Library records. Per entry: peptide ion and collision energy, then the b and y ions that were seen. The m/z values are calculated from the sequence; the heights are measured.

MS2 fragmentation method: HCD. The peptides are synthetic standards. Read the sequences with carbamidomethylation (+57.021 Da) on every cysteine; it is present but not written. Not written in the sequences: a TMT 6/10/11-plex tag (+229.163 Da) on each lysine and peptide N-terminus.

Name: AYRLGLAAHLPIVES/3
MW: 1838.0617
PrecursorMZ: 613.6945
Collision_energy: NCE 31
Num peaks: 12
106.05 2 y1
235.09 2 y2
334.16 3 y3
523.32 12 b8²⁺
544.30 8 y5
591.85 85 b9²⁺
648.39 100 b10²⁺
657.38 1 y6
696.92 6 b11²⁺
753.46 14 b12²⁺
803.00 4 b13²⁺
1045.64 2 b8

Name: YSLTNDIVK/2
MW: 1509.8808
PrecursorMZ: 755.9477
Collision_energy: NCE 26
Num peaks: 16
376.28 76 y1
393.23 47 b1
475.34 38 y2
480.27 32 b2
588.43 81 y3
593.35 31 b3
694.40 22 b4
703.46 17 y4
808.44 10 b5
817.50 27 y5
918.55 39 y6
923.47 100 b6
1031.63 20 y7
1036.55 35 b7
1118.66 52 y8
1135.62 38 b8

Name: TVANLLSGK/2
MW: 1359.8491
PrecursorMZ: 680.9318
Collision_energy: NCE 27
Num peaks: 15
331.22 78 b1
376.28 24 y1
430.29 87 b2
433.30 57 y2
501.32 56 b3
520.33 100 y3
615.37 47 b4
633.41 84 y4
728.45 69 b5
746.50 21 y5
841.53 42 b6
860.54 28 y6
928.57 18 b7
931.58 37 y7
1030.65 27 y8

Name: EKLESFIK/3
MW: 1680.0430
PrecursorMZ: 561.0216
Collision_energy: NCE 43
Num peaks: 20
358.74 36 b2²⁺
359.21 39 b1
376.28 100 y1
415.28 19 b3²⁺
479.80 61 b4²⁺
489.36 45 y2
523.32 61 b5²⁺
596.85 40 b6²⁺
636.43 22 y3
653.39 10 b7²⁺
661.93 17 y7²⁺
716.47 6 b2
723.46 36 y4
829.55 4 b3
852.50 21 y5
958.60 10 b4
965.59 14 y6
1045.63 9 b5
1192.70 6 b6
1305.78 2 b7

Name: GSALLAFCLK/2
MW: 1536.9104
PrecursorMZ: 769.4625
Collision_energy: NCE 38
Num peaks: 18
287.19 20 b1
374.22 34 b2
376.28 72 y1
445.26 75 b3
489.36 30 y2
558.34 100 b4
649.39 41 y3
671.43 74 b5
742.47 66 b6
796.46 41 y4
867.50 45 y5
889.53 23 b7
980.58 24 y6
1049.57 16 b8
1093.66 9 y7
1162.65 6 b9
1164.70 5 y8
1251.73 4 y9

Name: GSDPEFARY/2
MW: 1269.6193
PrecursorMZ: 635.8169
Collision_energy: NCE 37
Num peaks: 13
182.08 1 y1
287.19 3 b1
338.18 2 y2
374.22 4 b2
409.22 2 y3
489.25 100 b3
545.28 4 b8²⁺
556.29 14 y4
586.30 4 b4
715.35 30 b5
782.38 88 y6
862.41 7 b6
933.45 3 b7

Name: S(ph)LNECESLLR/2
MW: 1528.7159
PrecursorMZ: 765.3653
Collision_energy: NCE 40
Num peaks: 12
175.12 100 y1
288.20 10 y2
397.17 13 b1
401.29 9 y3
488.32 41 y4
617.36 8 y5
624.30 6 b3
753.34 9 b4
777.39 20 y6
906.43 11 y7
1020.48 18 y8
1133.56 15 y9

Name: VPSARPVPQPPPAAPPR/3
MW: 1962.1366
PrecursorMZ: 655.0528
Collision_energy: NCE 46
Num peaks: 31
175.12 53 y1
256.15 5 y5²⁺
272.17 15 y2
304.68 13 y6²⁺
329.24 100 b1
353.21 22 y7²⁺
369.22 37 y3
370.73 8 b5²⁺
401.73 1 y8²⁺
419.26 3 b6²⁺
426.29 3 b2
440.26 14 y4
465.76 3 y9²⁺
468.80 40 b7²⁺
511.30 14 y5
513.32 25 b3
517.32 5 b8²⁺
581.35 42 b9²⁺
584.36 10 b4
608.35 47 y6
629.88 7 b10²⁺
678.40 3 b11²⁺
690.40 1 y13²⁺
705.40 26 y7
740.46 3 b5
802.46 30 y8
930.52 5 y9
1027.57 18 y10
1033.64 2 b8
1161.69 4 b9
1223.69 8 y12

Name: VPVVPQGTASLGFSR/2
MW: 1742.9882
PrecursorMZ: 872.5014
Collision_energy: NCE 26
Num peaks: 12
329.24 78 b1
525.36 4 b3
560.79 3 y11²⁺
610.33 2 y12²⁺
624.43 24 b4
708.39 17 y14²⁺
849.54 1 b6
895.46 2 y9
1120.57 38 y11
1219.64 4 y12
1318.71 1 y13
1415.76 100 y14

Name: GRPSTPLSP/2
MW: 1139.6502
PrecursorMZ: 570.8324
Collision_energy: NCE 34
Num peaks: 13
116.07 35 y1
203.10 39 y2
314.19 2 b4²⁺
364.72 10 b5²⁺
413.24 10 y4
443.29 5 b2
469.78 38 b7²⁺
513.30 100 b8²⁺
514.29 1 y5
698.37 1 y7
728.43 4 b5
938.56 15 b7
1025.59 13 b8

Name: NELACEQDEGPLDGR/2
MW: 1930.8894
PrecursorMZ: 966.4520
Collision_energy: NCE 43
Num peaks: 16
175.12 20 y1
232.14 100 y2
344.21 42 b1
347.17 6 y3
460.25 1 y4
473.26 71 b2
557.30 4 y5
586.34 34 b3
614.33 19 y6
657.38 21 b4
743.37 13 y7
817.41 8 b5
858.40 2 y8
946.45 3 b6
986.45 1 y9
1189.54 3 b8

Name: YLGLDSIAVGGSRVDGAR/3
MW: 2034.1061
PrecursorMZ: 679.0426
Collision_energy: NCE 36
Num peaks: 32
175.12 77 y1
246.16 3 y2
303.18 100 y3
337.19 1 y6²⁺
393.23 26 b1
409.22 2 y8²⁺
418.20 6 y4
437.73 4 y9²⁺
487.26 9 y10²⁺
506.32 16 b2
517.27 7 y5
522.78 4 y11²⁺
563.34 17 b3
579.32 2 y12²⁺
622.84 67 y13²⁺
676.42 13 b4
680.35 7 y14²⁺
736.89 5 y15²⁺
759.93 8 b13²⁺
765.41 24 y16²⁺
791.45 54 b5
809.46 5 b14²⁺
821.95 30 y17²⁺
866.98 87 b15²⁺
874.45 9 y9
878.48 58 b6
895.49 11 b16²⁺
931.00 23 b17²⁺
991.57 14 b7
1044.55 6 y11
1062.60 22 b8
1161.67 3 b9

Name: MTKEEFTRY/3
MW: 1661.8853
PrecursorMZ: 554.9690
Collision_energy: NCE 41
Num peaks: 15
182.08 19 y1
338.18 9 y2
361.21 21 b1
410.26 17 b3²⁺
439.23 5 y3
462.26 10 b2
474.78 40 b4²⁺
539.30 100 b5²⁺
586.30 22 y4
601.32 4 y7²⁺
612.84 35 b6²⁺
651.85 20 y8²⁺
663.36 36 b7²⁺
715.34 53 y5
844.38 12 y6

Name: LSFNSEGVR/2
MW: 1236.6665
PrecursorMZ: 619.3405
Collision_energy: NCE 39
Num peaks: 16
175.12 100 y1
274.15 10 y5²⁺
274.19 3 y2
331.21 75 y3
343.25 44 b1
430.29 31 b2
460.25 9 y4
547.28 12 y5
577.35 22 b3
661.33 12 y6
691.40 35 b4
778.43 22 b5
808.39 15 y7
895.43 43 y8
907.47 27 b6
964.49 41 b7